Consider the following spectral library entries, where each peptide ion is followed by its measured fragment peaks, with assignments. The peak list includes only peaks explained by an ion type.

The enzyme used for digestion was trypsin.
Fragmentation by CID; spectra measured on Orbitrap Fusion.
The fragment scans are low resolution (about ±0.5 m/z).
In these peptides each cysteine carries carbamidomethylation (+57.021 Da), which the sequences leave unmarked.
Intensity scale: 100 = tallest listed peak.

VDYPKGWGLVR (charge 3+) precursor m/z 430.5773
<peaks>
136.15,2 imm. Y
187.17,4 a2
215.10,13 b2
274.21,2 y2
378.22,5 b3
408.41,4 y7^2
414.97,4 b7-18^2
444.36,4 y4
445.26,1 y4 13C
456.97,30 y8^2
538.56,100 y9^2
587.01,4 y10-18^2
596.09,48 y10^2
687.46,1 y6
</peaks>
Confidence: 0.99

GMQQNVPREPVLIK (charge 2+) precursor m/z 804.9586
<peaks>
373.24,7 y3
569.34,17 y5 or b10^2
641.35,19 b6-17
642.40,8 b6-17 13C
647.07,6 y11^2
658.30,26 b6
659.33,6 b6 13C
675.51,35 b12^2
732.06,21 b13^2
738.41,7 b7-17
951.65,100 y8
952.65,37 y8 13C
1040.53,26 b9
1041.52,12 b9 13C
1050.66,13 y9
1164.79,8 y10
1236.67,30 b11
1237.65,10 b11 13C
1349.76,51 b12
1350.71,26 b12 13C
1462.88,22 b13
1463.82,16 b13 13C
</peaks>
Confidence: 0.99